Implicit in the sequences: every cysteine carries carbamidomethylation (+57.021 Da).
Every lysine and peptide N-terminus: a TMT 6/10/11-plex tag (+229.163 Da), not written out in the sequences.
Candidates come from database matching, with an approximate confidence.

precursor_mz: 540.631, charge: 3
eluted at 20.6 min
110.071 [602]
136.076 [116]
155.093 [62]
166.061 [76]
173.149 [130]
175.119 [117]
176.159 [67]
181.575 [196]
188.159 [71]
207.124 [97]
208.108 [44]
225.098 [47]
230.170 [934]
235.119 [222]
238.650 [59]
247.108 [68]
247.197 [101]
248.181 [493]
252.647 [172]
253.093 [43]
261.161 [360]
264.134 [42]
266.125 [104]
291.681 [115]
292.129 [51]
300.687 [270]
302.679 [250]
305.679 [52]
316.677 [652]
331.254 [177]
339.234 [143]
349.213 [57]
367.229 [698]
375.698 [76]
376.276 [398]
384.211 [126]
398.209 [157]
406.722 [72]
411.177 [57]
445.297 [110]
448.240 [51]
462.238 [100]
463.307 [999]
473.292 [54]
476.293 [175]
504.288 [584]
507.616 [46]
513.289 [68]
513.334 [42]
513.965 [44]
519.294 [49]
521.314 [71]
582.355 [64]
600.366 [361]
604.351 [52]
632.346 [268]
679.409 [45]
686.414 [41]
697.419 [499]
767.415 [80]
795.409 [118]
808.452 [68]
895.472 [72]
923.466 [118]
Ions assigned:
* 463.307 = y2
* 230.170 = cleaved tag
* 367.229 = b1
* 316.677 = b3++
* 110.071 = H immonium
* 504.288 = b2
* 697.419 = y4
* 376.276 = y1
* 600.366 = y3
* 300.687 = y3++
* 632.346 = b3
* 235.119 = int PH
* 476.293 = a2
* 252.647 = b2++
* 398.209 = b4++
* 339.234 = a1
* 923.466 = b5
* 795.409 = b4
* 136.076 = Y immonium
* 291.681 = y3-H2O++
* 445.297 = y2-H2O
* 266.125 = int HQ
* 462.238 = b5++
* 207.124 = int PH-CO
* 767.415 = a4
* 895.472 = a5
* 808.452 = y5-NH3
* 582.355 = y3-H2O
* 349.213 = y4++
* 604.351 = a3
* 292.129 = int QY
* 225.098 = int HS
* 679.409 = y4-H2O
* 264.134 = int QY-CO
Rank 1: HHQYQPHSK (0.99)
Elemental formula: C67[13C]8H112N20[15N]2O18; Monoisotopic mass: 1618.8734 Da; Bond coverage: 8 of 8; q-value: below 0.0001; From protein: E3 SUMO-protein ligase CBX4 (Cbx4, O55187); Protein positions: 127-135; Organism: Mus musculus; Order taken from the database: none

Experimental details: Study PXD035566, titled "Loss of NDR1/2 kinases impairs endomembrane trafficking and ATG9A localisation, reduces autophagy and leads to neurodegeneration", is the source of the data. The sample comes from Mus musculus. Sample conditions: strain: C57BL/6J background; material: hippocampus; time: postnatal day 20; extract: total proteome (phospho-enrichment flow-through), high-pH reversed-phase fraction; tmt mix: 5 control and 5 Ndr1/2 double knockout hippocampi; fraction: high-pH fraction 4. Proteins were proteolysed with trypsin. Mass spectrometer Orbitrap Eclipse, fragmentation HCD.